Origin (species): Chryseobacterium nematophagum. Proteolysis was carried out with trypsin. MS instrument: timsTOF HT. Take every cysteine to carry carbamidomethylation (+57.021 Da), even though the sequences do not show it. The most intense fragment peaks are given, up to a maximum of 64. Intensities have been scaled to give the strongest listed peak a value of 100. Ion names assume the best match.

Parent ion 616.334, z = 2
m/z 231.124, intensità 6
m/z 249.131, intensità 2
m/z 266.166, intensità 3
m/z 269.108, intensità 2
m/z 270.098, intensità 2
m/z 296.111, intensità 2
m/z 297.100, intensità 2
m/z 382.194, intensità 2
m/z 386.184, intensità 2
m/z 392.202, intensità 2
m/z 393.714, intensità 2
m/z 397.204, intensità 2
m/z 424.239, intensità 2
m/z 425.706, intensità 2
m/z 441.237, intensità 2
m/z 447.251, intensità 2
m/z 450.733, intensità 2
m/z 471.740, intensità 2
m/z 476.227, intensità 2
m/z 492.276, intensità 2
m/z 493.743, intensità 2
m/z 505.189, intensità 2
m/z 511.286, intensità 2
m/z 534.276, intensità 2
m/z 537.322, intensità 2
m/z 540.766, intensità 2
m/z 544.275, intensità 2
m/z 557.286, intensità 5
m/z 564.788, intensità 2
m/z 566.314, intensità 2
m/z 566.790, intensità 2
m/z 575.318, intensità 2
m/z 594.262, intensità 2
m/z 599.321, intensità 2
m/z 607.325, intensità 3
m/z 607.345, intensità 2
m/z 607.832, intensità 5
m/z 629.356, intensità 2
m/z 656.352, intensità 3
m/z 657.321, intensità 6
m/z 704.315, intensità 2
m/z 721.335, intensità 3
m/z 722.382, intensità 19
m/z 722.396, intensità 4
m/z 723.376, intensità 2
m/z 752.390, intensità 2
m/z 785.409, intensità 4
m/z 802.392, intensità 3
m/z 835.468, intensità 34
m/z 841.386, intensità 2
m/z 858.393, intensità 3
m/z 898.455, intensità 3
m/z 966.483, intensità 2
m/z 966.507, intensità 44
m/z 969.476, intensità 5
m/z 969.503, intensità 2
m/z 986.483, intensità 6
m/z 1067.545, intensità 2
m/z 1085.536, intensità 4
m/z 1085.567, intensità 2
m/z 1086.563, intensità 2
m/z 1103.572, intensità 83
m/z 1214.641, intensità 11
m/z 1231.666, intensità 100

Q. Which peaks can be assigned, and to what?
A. 447.251 = y4; 575.318 = y5; 722.382 = y6; 835.468 = y7; 966.507 = y8; 1103.572 = y9; 266.166 = b2; 397.204 = b3; 785.409 = b6; 986.483 = b8; 493.743 = b8^2+; 1085.567 = b9; 249.131 = b2-17; 492.276 = b4-18; 969.476 = b8-17; 1067.545 = b9-18; 534.276 = b9-18^2+; 607.325 = p-18^2+; 607.832 = p-17^2+; 1231.666 = p; 269.108 = internal HM; 382.194 = internal HML; 392.202 = internal MLF; 1086.563 = b9 isotope

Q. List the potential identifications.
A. KHMLFQNSVK
Chance of being right: 99%

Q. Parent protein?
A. Streptolysin O (D1631_01235, A0A3M7TEM6), residues 476 to 485; the same sequence is also encoded elsewhere (other genes: 1).

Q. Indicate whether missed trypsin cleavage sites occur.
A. 1 skipped, after K1.

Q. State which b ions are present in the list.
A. b2, b3, b6, b8 and b9.